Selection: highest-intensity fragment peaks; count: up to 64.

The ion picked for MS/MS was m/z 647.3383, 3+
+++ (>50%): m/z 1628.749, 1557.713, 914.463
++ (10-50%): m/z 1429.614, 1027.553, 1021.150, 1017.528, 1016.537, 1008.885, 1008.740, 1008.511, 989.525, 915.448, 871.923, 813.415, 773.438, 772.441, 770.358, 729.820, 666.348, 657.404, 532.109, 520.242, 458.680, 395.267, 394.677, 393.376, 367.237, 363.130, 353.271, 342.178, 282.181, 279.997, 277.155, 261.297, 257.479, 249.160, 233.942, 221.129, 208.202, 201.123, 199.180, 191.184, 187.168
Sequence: NNLLEESIITFENLYK
Confidence in the match: highly likely
Formula: C88H138N20O29 | Calculated monoisotopic mass: 1938.9939 Da | Mass error: -0.4 ppm | Backbone bonds with an ion: 5 of 15 | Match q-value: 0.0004 | Order taken from the database: N1-L3, L4-I8, E12-K16
Marked peaks: 914.463 [y7] | 666.348 [y5] | 813.415 [y6] | 342.178 [b3] | 1027.553 [y8]

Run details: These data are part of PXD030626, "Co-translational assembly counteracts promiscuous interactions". The sample was prepared from Saccharomyces cerevisiae. Digestion of the proteins employed trypsin. MS used: Orbitrap Fusion Lumos. Where isotope peaks gave a fragment's charge, it was converted to its singly charged m/z.